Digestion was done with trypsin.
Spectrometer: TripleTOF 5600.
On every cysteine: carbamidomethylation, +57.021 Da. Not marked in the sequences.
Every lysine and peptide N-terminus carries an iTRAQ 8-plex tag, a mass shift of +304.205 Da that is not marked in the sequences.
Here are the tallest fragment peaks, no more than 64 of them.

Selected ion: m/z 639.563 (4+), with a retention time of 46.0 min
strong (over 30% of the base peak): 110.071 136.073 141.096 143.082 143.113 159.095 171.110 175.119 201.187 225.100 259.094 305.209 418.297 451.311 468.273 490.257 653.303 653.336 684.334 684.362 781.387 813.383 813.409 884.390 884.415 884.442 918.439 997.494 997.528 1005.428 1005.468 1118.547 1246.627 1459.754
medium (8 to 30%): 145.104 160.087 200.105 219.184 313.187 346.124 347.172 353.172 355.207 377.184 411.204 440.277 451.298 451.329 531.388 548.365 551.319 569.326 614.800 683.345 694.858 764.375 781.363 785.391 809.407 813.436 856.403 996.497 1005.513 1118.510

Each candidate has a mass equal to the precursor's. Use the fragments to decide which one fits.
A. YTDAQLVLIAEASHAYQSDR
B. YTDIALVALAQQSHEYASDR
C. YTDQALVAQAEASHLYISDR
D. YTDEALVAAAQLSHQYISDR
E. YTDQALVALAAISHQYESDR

Answer: D

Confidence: secure, 99%
Peak annotations: y1 = 175.119, y3 = 377.184, y4 = 490.257, y5 = 653.336, y6 = 781.387, y7 = 918.439, y8 = 1005.468, y9 = 1118.547, y10 = 1246.627, y12(2+) = 694.858, y13 = 1459.754, b1 = 468.273, b2 = 569.326, b3 = 684.362, b4 = 813.383, b5 = 884.442, b6 = 997.528, y10-18(2+) = 614.800, b2-18 = 551.319, a1 = 440.277, int AA = 143.082, int AQ = 200.105, int SH = 225.100, int AQL = 313.187, int TDE = 346.124, imm(H) = 110.071, imm(Y) = 136.073